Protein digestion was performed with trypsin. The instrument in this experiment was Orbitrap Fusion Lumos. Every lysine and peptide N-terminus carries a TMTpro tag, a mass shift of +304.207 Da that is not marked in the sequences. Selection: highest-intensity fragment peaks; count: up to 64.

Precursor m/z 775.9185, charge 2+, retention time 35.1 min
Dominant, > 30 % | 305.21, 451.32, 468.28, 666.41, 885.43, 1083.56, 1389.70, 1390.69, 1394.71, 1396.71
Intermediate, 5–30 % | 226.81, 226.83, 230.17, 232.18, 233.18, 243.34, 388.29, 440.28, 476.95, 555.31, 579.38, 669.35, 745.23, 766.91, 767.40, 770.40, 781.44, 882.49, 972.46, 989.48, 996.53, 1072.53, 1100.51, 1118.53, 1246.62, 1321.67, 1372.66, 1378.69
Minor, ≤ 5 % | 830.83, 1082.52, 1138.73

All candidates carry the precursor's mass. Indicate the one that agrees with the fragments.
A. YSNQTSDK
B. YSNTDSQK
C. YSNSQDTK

Option B: YSNTDSQK.

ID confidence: almost certain
Peak labels: y1 at 451.32 | y2 at 579.38 | y3 at 666.41 | y4 at 781.44 | y5 at 882.49 | y6 at 996.53 | y7 at 1083.56 | b1 at 468.28 | b2 at 555.31 | b3 at 669.35 | b4 at 770.40 | b5 at 885.43 | b6 at 972.46 | b7 at 1100.51 | a1 at 440.28 | a7 at 1072.53 | prec-H2O(2+) at 766.91 | prec-NH3(2+) at 767.40 | cleaved tag at 305.21